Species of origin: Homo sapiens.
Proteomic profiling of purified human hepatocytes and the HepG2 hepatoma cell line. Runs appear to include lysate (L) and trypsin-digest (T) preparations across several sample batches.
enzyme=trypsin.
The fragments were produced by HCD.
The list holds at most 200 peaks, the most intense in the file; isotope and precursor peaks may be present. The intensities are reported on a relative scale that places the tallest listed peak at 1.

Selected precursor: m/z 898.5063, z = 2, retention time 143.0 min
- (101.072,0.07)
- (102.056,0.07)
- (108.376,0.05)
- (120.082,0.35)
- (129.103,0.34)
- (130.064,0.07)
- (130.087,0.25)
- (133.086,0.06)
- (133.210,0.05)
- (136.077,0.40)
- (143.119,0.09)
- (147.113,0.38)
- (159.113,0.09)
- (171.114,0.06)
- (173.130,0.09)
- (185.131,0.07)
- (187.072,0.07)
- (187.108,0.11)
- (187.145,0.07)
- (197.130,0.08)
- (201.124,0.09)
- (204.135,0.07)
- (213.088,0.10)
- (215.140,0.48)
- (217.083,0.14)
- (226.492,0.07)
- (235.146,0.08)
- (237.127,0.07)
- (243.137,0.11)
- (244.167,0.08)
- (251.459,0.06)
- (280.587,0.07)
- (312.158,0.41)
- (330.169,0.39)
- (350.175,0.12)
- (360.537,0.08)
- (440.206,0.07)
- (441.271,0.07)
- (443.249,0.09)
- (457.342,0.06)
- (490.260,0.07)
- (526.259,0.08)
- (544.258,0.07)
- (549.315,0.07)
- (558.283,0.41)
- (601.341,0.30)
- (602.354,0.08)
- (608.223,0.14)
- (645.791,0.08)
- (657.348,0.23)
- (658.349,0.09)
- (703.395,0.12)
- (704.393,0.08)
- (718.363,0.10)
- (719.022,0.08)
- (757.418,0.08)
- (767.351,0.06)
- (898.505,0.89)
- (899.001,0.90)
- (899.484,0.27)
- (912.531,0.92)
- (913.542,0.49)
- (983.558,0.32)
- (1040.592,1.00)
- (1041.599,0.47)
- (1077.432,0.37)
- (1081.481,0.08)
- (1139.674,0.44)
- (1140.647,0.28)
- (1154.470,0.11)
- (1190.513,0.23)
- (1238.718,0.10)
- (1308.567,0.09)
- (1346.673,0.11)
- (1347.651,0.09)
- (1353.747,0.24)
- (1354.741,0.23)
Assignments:
- 129.10: y1-H2O
- 130.09: y1-NH3
- 147.11: y1
- 187.15: int TI-CO
- 197.13: int TI-H2O
- 215.14: int TI
- 217.08: b2
- 312.16: b3-H2O
- 330.17: b3
- 441.27: int IIDV
- 443.25: b4
- 558.28: b5
- 601.34: y5
- 657.35: b6
- 658.35: b6 isotope
- 898.51: p²⁺
- 899.00: p²⁺ isotope
- 912.53: y8
- 913.54: y8 isotope
- 983.56: y9
- 1040.59: y10
- 1041.60: y10 isotope
- 1139.67: y11
- 1238.72: y12
- 1353.75: y13
- 1354.74: y13 isotope
Match: DTIIDVVGAPLTPNSRK, 99%
Molecular formula: C78H134N22O26
Precursor error: +7.8 ppm
Cleavages seen: 10 of 16
Residues the ladder does not order: D1-T2, P10-T12, P13-R16